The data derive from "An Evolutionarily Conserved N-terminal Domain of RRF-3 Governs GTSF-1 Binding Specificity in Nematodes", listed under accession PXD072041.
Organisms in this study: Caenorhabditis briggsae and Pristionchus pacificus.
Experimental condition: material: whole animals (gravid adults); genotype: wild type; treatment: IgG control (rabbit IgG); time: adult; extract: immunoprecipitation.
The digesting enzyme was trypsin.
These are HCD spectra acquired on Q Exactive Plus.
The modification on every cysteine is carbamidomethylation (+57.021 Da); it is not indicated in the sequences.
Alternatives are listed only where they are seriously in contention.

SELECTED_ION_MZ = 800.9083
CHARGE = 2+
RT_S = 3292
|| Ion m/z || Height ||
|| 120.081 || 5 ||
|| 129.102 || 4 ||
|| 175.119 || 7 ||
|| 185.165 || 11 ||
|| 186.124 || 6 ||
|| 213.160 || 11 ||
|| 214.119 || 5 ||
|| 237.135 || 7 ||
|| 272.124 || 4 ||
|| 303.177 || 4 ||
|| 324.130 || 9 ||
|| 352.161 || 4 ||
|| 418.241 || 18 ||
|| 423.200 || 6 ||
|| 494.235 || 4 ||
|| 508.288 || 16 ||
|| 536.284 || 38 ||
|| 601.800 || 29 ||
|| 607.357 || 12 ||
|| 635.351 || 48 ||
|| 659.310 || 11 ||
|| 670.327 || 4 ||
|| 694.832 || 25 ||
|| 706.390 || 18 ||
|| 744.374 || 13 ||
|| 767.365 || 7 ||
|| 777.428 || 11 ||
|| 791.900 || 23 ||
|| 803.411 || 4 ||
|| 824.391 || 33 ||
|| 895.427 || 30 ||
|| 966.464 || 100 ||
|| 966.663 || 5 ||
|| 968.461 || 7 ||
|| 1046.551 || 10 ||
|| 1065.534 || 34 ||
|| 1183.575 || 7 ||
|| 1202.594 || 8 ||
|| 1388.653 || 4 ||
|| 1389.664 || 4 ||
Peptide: LVADHVAAGSFDTAAR
Certainty: near certain, 99%
Mods: none
Chemical formula: C69H109N21O23
Theoretical neutral mass: 1599.8005 Da
Precursor mass error: +1.0 ppm
Share of listed intensity explained: 89%
Bond coverage: 10 of 15
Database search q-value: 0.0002
Protein match: Copa-1 (WBGene00093474, A0A2A6BLS7)
Protein positions: 1252-1267
Organism: Pristionchus pacificus
Precursor neutral mass: 1599.802 Da
Order not shown by the fragments: L1-V2, S10-D12, T13-A15
Fragment assignments:
120.081	immonium F
175.119	y1
185.165	a2
213.160	b2
237.135	HV internal
324.130	ADH internal
352.161	DHV internal
418.241	y4
423.200	VADH internal
508.288	a5
536.284	b5
601.800	y12 2+
607.357	a6
635.351	b6
659.310	y13 2+
694.832	y14 2+
706.390	b7
767.365	y7
777.428	b8
791.900	prec-H2O 2+
824.391	y8
895.427	y9
966.464	y10
1065.534	y11
1183.575	b12
1202.594	y12
1388.653	y14
1389.664	y14 M+1